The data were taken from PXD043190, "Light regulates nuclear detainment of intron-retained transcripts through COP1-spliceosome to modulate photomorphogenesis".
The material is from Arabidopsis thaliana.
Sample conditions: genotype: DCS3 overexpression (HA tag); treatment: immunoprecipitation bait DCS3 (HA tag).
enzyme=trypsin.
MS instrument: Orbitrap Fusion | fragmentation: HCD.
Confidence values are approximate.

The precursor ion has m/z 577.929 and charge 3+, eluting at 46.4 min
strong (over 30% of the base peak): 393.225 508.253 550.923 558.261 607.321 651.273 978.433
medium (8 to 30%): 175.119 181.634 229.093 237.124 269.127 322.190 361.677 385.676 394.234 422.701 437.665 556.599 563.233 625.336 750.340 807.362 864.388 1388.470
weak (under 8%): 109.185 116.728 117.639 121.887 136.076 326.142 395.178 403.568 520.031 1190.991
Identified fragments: 136.076 -> immonium Y | 175.119 -> y1 | 229.093 -> int GGN | 237.124 -> a2 | 322.190 -> y2 | 326.142 -> b5++ | 393.225 -> y3 | 395.178 -> b7-H2O++ | 508.253 -> y4 | 556.599 -> prec-CH4SO+++ | 563.233 -> b10++ | 607.321 -> y5 | 651.273 -> b5 | 750.340 -> b6 | 807.362 -> b7 | 864.388 -> b8 | 978.433 -> b9
Assignment: TYRDDVGGNM(+15.99)VDAFR (very high, 99%)
Formula: C72H110N22O26S; Monoisotopic mass: 1730.7682 Da; Matched intensity: 64%; Bonds covered: 10 of 14; Protein: AP-2 complex subunit mu (AP2M, O23140); Residues: 22-36; Protein's organism: Arabidopsis thaliana; Residues the ladder does not order: T1-D5